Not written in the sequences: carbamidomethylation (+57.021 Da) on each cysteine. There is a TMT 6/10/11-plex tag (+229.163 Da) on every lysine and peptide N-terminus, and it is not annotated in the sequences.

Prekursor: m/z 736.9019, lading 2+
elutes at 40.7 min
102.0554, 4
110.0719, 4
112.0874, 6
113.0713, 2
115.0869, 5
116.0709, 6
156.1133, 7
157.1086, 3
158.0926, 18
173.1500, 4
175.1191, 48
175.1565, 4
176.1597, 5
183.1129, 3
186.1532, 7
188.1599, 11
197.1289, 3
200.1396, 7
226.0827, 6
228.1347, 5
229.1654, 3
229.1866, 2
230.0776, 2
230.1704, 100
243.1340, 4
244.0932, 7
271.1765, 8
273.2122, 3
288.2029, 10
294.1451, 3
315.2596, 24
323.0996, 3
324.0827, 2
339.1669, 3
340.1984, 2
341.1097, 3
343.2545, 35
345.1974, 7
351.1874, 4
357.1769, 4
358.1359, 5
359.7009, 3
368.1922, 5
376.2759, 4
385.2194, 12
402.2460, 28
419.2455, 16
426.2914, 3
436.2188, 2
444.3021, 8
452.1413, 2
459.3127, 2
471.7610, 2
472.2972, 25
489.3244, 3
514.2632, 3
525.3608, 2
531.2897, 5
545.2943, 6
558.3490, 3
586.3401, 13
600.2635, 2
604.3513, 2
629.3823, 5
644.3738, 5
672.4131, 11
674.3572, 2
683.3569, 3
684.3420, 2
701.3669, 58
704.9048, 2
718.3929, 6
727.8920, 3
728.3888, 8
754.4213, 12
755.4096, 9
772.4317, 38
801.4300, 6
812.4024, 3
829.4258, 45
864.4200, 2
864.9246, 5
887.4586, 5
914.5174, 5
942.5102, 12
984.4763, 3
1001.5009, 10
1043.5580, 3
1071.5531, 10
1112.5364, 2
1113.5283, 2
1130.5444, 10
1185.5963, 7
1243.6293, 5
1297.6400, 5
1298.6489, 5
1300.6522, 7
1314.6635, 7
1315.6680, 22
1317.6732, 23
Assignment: LENDQIENLR
ID confidence: almost certain
PTMs: only the fixed ones
Chemical formula: C59[13C]4H106N17[15N]O22
Monoisotopic mass: 1471.7834 Da
Precursor error: +4.0 ppm
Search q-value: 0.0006
Residues the ladder does not order: none
Peaks accounted for: 102.0554 is immonium E, 112.0874 is immonium R-NH3, 157.1086 is y1-H2O, 158.0926 is y1-NH3, 175.1191 is y1, 200.1396 is internal-NL-CO, 226.0827 is internal-EN-H2O, 228.1347 is internal-NL, 230.0776 is internal-ND, 230.1704 is cleaved tag, 243.1340 is internal-IE, 244.0932 is internal-EN, 271.1765 is y2-NH3, 288.2029 is y2, 315.2596 is a1, 343.2545 is b1, 357.1769 is internal-DQI, 358.1359 is internal-NDQ, 385.2194 is y3-NH3, 402.2460 is y3, 444.3021 is a2, 472.2972 is b2, 514.2632 is y4-NH3, 531.2897 is y4, 558.3490 is a3, 586.3401 is b3, 644.3738 is y5, 683.3569 is b4-H2O, 684.3420 is b4-NH3, 701.3669 is b4, 727.8920 is prec-H2O++, 728.3888 is prec-NH3++, 754.4213 is y6-H2O, 755.4096 is y6-NH3, 772.4317 is y6, 801.4300 is a5, 812.4024 is b5-NH3, 829.4258 is b5, 887.4586 is y7, 914.5174 is a6, 942.5102 is b6, 984.4763 is y8-NH3, 1001.5009 is y8, 1043.5580 is a7, 1071.5531 is b7, 1112.5364 is y9-H2O, 1130.5444 is y9, 1185.5963 is b8

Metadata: The sample material stems from Mus musculus. The enzyme used for digestion was trypsin. Fragmentation: HCD; instrument: Q Exactive.